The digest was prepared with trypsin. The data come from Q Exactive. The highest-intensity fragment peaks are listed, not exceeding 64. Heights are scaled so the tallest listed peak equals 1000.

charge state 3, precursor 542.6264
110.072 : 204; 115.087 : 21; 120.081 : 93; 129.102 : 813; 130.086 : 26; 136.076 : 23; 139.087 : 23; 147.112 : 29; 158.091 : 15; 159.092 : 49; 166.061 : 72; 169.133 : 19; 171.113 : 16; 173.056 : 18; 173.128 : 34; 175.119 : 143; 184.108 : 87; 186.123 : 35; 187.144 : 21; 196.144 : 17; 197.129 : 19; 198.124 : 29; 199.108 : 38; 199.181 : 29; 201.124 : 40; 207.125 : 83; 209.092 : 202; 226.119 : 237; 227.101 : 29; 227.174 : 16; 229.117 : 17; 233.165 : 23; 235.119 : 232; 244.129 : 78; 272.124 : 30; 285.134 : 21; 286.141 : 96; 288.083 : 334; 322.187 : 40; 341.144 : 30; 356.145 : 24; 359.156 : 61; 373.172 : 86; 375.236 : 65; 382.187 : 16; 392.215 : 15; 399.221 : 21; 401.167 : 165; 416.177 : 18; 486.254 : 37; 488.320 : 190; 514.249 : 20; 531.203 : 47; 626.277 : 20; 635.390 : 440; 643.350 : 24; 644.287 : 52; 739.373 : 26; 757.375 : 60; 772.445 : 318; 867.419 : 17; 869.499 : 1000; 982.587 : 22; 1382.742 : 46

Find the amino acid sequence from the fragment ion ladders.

Precursor (3+) at m/z 542.6264: neutral mass 1624.857 Da.

Series: y; read from: C-terminus; start: water plus a proton (19.018):
y1 175.119: +156.101 = R
y3 375.236: +200.117 = tentatively L/I + S, or T + V, order unknown
y4 488.320: +113.084 = L/I
y5 635.390: +147.070 = F
y6 772.445: +137.055 = H
y7 869.499: +97.054 = P
y8 982.587: +113.088 = L/I
y? 1382.742: +400.155 = a gap, not read here
Spacing between the final y ion and MH+: 243.12 = tentatively D + K, or R + S, order unknown

b-ion series, N-terminus onward, starting at 1.007 (a proton):
b2 244.129: +243.122 = tentatively D + K, or R + S, order unknown
b3 359.156: +115.027 = maybe D
b4 416.177: +57.021 = G
b5 531.203: +115.026 = D
b6 644.287: +113.084 = L/I
b7 757.375: +113.088 = L/I

The steps fix [243.122 Da][115.027 Da]GDLLPHFL[200.117 Da]R, where a mass stands for residues that they leave open. I and L are not distinguished.

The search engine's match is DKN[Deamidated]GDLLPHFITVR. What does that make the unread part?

DK weighs 243.122, for the gap of 243.122.
N[Deamidated] weighs 115.027, for the gap of 115.027.
TV weighs 200.116, for the gap of 200.117.
Peptide mass: 1624.857 Da (calculated).

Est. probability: 0.99
Fragment annotation:
* 175.119 = y1
* 375.236 = y3
* 488.320 = y4
* 635.390 = y5
* 772.445 = y6
* 869.499 = y7
* 982.587 = y8
* 1382.742 = y12
* 244.129 = b2
* 359.156 = b3
* 416.177 = b4
* 531.203 = b5
* 644.287 = b6
* 757.375 = b7
* 158.091 = y1-NH3
* 226.119 = b2-H2O
* 227.101 = b2-NH3
* 341.144 = b3-H2O
* 626.277 = b6-H2O
* 173.056 = N[Deamidated]G internal
* 173.128 = TV-CO internal
* 199.181 = LL-CO internal
* 201.124 = TV internal
* 207.125 = PH-CO internal
* 227.174 = LL internal
* 229.117 = DL internal
* 235.119 = PH internal
* 285.134 = HF internal
* 286.141 = GDL internal
* 288.083 = N[Deamidated]GD internal
* 382.187 = PHF internal
* 399.221 = GDLL internal
* 401.167 = N[Deamidated]GDL internal
* 110.072 = immonium H
* 120.081 = immonium F